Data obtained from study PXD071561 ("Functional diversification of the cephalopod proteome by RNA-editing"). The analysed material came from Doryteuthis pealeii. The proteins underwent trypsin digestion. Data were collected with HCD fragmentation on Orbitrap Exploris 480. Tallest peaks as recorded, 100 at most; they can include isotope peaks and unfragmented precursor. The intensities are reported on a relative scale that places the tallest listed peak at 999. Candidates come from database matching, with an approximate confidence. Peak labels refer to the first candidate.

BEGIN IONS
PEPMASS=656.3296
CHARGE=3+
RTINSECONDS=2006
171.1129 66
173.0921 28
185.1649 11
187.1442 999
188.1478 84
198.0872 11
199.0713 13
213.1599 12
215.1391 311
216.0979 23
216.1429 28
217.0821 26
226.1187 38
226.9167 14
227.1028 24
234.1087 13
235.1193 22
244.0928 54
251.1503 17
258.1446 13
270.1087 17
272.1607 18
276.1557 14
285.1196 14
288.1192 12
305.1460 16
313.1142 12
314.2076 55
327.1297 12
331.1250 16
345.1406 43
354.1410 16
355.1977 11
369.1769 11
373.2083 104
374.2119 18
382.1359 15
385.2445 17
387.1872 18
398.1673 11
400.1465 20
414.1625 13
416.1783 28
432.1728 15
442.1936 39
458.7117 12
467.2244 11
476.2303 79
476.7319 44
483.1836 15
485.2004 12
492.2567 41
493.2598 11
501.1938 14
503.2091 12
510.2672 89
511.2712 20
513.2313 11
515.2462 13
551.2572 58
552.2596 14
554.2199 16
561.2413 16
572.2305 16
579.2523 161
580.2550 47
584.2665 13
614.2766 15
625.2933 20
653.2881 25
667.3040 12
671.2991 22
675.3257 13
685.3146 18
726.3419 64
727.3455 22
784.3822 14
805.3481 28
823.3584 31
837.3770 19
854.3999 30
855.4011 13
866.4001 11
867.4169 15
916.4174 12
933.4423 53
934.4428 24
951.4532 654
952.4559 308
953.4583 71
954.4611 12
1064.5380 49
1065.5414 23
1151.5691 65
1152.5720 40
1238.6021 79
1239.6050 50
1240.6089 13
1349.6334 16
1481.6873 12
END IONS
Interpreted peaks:
* 276.1557 = y2
* 373.2083 = y3
* 510.2672 = y4
* 625.2933 = y5
* 726.3419 = y6
* 854.3999 = y7
* 951.4532 = y8
* 476.2303 = y8(2+)
* 1064.5380 = y9
* 1151.5691 = y10
* 1238.6021 = y11
* 1481.6873 = y13
* 215.1391 = b2
* 314.2076 = b3
* 385.2445 = b4
* 258.1446 = y2-H2O
* 355.1977 = y3-H2O
* 492.2567 = y4-H2O
* 837.3770 = y7-NH3
* 933.4423 = y8-H2O
* 467.2244 = y8-H2O(2+)
* 1349.6334 = y12-NH3
* 675.3257 = y12-NH3(2+)
* 187.1442 = a2
* 171.1129 = internal VA
* 173.0921 = internal AT
* 185.1649 = internal IV-CO
* 198.0872 = internal QS-H2O
* 199.0713 = internal TD-H2O
* 213.1599 = internal IV
* 216.0979 = internal QS
* 217.0821 = internal TD
* 226.1187 = internal PQ
* 227.1028 = internal PE
* 235.1193 = internal HP
* 244.0928 = internal DQ
* 270.1087 = internal ATD-H2O
* 272.1607 = internal VAT
* 288.1192 = internal ATD
* 313.1142 = internal DQS-H2O
* 327.1297 = internal TDQ-H2O
* 331.1250 = internal DQS
* 345.1406 = internal TDQ
* 354.1410 = internal TDH
* 387.1872 = internal VATD
* 416.1783 = internal ATDQ
* 432.1728 = internal TDQS
* 442.1936 = internal PQTD
* 579.2523 = internal PQTDH
* 188.1478 = a2 isotope
* 216.1429 = b2 isotope
* 374.2119 = y3 isotope
* 476.7319 = y8(2+) isotope
* 493.2598 = y4-H2O isotope
* 511.2712 = y4 isotope
* 580.2550 = internal PQTDH isotope
* 727.3455 = y6 isotope
* 855.4011 = y7 isotope
* 934.4428 = y8-H2O isotope
* 952.4559 = y8 isotope
* 953.4583 = y8 2nd isotope
* 954.4611 = y8 3rd isotope
* 1065.5414 = y9 isotope
* 1152.5720 = y10 isotope
* 1239.6050 = y11 isotope
* 1240.6089 = y11 2nd isotope
Leading candidate: TIVATDQSSIPQTDHPEK
Assignment confidence: firm, 99%
Molecular formula: C83H135N23O32 | Error: +1.3 ppm | Matched intensity: 89% | Backbone bonds with an ion: 14 of 17